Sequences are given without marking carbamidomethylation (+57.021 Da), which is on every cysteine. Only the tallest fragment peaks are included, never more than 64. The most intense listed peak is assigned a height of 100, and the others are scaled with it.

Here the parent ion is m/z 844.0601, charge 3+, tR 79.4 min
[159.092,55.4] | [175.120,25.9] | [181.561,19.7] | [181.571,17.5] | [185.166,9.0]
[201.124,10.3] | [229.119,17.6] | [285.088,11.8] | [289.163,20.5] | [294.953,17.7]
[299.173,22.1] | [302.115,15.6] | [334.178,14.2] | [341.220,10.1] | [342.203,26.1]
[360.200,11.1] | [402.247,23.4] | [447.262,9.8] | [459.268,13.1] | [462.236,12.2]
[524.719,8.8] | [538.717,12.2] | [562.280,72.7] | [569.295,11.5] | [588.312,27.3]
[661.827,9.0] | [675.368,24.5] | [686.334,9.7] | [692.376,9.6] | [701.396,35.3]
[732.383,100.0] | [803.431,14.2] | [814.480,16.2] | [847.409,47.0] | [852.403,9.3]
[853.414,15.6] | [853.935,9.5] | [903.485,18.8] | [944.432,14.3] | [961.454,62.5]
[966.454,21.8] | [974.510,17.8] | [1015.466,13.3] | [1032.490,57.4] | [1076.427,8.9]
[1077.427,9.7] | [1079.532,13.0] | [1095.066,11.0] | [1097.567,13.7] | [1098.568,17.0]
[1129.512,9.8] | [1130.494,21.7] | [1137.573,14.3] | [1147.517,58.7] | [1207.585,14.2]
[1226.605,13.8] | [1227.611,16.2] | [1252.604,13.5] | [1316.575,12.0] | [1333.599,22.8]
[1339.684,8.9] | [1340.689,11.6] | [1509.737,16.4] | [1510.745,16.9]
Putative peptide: LDLYK(ac)QCSFWDANDGLCLNR - almost certain, 99%
PTMs: acetylation on K5; Molecular formula: C110H164N30O35S2; Monoisotopic mass: 2529.1417 Da; Precursor mass error: +6.6 ppm; Explained intensity: 59%; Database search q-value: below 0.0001; Protein's organism: Saccharomyces cerevisiae; Observed mass: 2529.158 Da; Stretches of unproven order: L1-D2, Y4-K5, C7-F9, G15-L16
Marked peaks:
[159.092,55.4] "Imm-W" | [175.120,25.9] "y1" | [181.561,19.7] "unassigned" | [181.571,17.5] "unassigned" | [185.166,9.0] "unassigned"
[201.124,10.3] "a2" | [229.119,17.6] "b2" | [285.088,11.8] "unassigned" | [289.163,20.5] "y2" | [294.953,17.7] "unassigned"
[299.173,22.1] "int K(ac)Q" | [302.115,15.6] "int WD" | [334.178,14.2] "int YK(ac)" | [341.220,10.1] "unassigned" | [342.203,26.1] "b3"
[360.200,11.1] "unassigned" | [402.247,23.4] "y3" | [447.262,9.8] "int LYK(ac)" | [459.268,13.1] "unassigned" | [462.236,12.2] "int YK(ac)Q"
[524.719,8.8] "unassigned" | [538.717,12.2] "unassigned" | [562.280,72.7] "y4" | [569.295,11.5] "unassigned" | [588.312,27.3] "unassigned"
[661.827,9.0] "unassigned" | [675.368,24.5] "b5" | [686.334,9.7] "unassigned" | [692.376,9.6] "unassigned" | [701.396,35.3] "unassigned"
[732.383,100.0] "y6" | [803.431,14.2] "b6" | [814.480,16.2] "unassigned" | [847.409,47.0] "y7" | [852.403,9.3] "unassigned"
[853.414,15.6] "unassigned" | [853.935,9.5] "unassigned" | [903.485,18.8] "unassigned" | [944.432,14.3] "y8-NH3" | [961.454,62.5] "y8"
[966.454,21.8] "unassigned" | [974.510,17.8] "unassigned" | [1015.466,13.3] "y9-NH3" | [1032.490,57.4] "y9" | [1076.427,8.9] "unassigned"
[1077.427,9.7] "unassigned" | [1079.532,13.0] "unassigned" | [1095.066,11.0] "unassigned" | [1097.567,13.7] "unassigned" | [1098.568,17.0] "unassigned"
[1129.512,9.8] "y10-H2O" | [1130.494,21.7] "y10-NH3" | [1137.573,14.3] "unassigned" | [1147.517,58.7] "y10" | [1207.585,14.2] "unassigned"
[1226.605,13.8] "unassigned" | [1227.611,16.2] "unassigned" | [1252.604,13.5] "unassigned" | [1316.575,12.0] "y11-NH3" | [1333.599,22.8] "y11"
[1339.684,8.9] "unassigned" | [1340.689,11.6] "unassigned" | [1509.737,16.4] "unassigned" | [1510.745,16.9] "unassigned"

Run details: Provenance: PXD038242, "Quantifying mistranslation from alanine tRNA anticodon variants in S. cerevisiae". Material from Saccharomyces cerevisiae was analysed. Experimental condition: material: cells; medium: medium lacking leucine and uracil. enzyme=trypsin. MS instrument: Orbitrap Eclipse | fragmentation: HCD.